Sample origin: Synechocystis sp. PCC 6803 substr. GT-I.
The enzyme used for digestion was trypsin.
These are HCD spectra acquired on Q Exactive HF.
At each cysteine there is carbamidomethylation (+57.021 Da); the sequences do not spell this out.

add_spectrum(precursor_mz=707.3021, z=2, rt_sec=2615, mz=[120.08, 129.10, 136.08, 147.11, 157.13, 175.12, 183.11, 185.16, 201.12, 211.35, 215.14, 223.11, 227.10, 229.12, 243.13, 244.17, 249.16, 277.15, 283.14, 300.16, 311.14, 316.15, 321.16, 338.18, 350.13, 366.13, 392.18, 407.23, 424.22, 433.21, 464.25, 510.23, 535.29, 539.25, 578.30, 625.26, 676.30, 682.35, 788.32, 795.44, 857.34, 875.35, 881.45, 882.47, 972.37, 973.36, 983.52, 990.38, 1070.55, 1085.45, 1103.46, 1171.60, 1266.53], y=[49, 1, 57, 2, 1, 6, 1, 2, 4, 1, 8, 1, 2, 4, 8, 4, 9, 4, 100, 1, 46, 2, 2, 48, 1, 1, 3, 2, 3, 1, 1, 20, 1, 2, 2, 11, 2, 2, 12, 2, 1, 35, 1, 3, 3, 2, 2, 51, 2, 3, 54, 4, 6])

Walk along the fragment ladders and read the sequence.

The precursor, m/z 707.3021 with charge state 2+, has neutral mass 1412.590 Da.

In the y series, reading runs from the C-terminus and begins at water plus a proton (19.018):
y1 175.12: +156.10 = R
y2 338.18: +163.06 = Y
y4 510.23: +172.05 = a gap that could be D + G
y5 625.26: +115.03 = D
y6 788.32: +163.06 = Y
y7 875.35: +87.03 = S
y8 990.38: +115.03 = D
y9 1103.46: +113.08 = L/I
y10 1266.53: +163.07 = Y
What is left from the last y ion to MH+: 147.07 = F

From a start of one proton (1.007), the b ions read from the N-terminal end:
b2 311.14: +310.13 = a gap that could be F + Y
b3 424.22: +113.08 = L/I
b4 539.25: +115.03 = D

From these steps alone: FYLDSYD[172.05]YR. I and L are not distinguished.

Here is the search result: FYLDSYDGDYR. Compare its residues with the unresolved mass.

GD accounts for the 172.05 gap (calc. 172.048).
The peptide's calculated mass is 1412.588 Da.

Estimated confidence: 99%
Explained peaks: 120.08 Imm-F | 136.08 Imm-Y | 175.12 y1 | 201.12 LD-CO internal | 229.12 LD internal | 249.16 YL-CO internal | 277.15 YL internal | 283.14 a2 | 311.14 b2 | 316.15 LDS internal | 321.16 y2-NH3 | 338.18 y2 | 366.13 DSY internal | 392.18 YLD internal | 424.22 b3 | 510.23 y4 | 539.25 b4 | 625.26 y5 | 788.32 y6 | 857.34 y7-H2O | 875.35 y7 | 972.37 y8-H2O | 973.36 y8-NH3 | 990.38 y8 | 1085.45 y9-H2O | 1103.46 y9 | 1266.53 y10